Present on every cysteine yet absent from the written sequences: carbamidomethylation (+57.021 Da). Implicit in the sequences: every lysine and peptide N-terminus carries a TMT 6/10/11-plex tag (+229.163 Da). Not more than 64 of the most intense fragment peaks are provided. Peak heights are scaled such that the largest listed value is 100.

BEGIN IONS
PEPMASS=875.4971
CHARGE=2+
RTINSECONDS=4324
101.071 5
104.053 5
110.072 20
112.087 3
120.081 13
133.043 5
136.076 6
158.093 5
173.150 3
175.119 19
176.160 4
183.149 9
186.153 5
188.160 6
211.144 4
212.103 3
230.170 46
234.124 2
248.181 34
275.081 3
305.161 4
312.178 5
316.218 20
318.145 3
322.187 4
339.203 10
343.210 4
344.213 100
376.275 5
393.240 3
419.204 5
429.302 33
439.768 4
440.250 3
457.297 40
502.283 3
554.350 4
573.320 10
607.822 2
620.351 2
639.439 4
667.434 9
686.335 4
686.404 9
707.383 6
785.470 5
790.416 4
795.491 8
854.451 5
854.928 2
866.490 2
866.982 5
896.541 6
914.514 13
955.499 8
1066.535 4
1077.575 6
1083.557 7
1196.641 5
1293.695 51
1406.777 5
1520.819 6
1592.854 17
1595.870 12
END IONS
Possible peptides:
1. NLPIQTFSALNFR: high
Chemical formula: C78[13C]4H129N20[15N]O21
Calculated mass: 1748.9776 Da
Precursor error: +1.1 ppm
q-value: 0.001
From protein: Desmin (Des, P31001)
Position in protein: 416-428
Taxon: Mus musculus
Measured neutral mass: 1748.980 Da
Peak labels:
- Q immonium, 101.071
- R-NH3 immonium, 112.087
- F immonium, 120.081
- y1-NH3+, 158.093
- y1+, 175.119
- LP-CO internal, 183.149
- LP internal, 211.144
- intact tag, 230.170
- y2-NH3+, 305.161
- a1+, 316.218
- y2+, 322.187
- PIQ internal, 339.203
- b1+, 344.213
- y3-NH3+, 419.204
- a2+, 429.302
- PIQT internal, 440.250
- b2+, 457.297
- b3+, 554.350
- y5+, 620.351
- a4+, 639.439
- b4+, 667.434
- y6+, 707.383
- b5+, 795.491
- y7+, 854.451
- parent-H2O++, 866.490
- parent-NH3++, 866.982
- b6+, 896.541
- y8+, 955.499
- y9-NH3+, 1066.535
- y9+, 1083.557
- y10+, 1196.641
- y11+, 1293.695
- y12+, 1406.777

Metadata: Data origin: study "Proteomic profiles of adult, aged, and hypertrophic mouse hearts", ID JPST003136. The biological material was derived from Mus musculus. The sample: strain: C57BL/6J; material: heart left ventricle. Protease for the digest: trypsin. The fragmentation method was HCD, and the measurements were made on Q Exactive.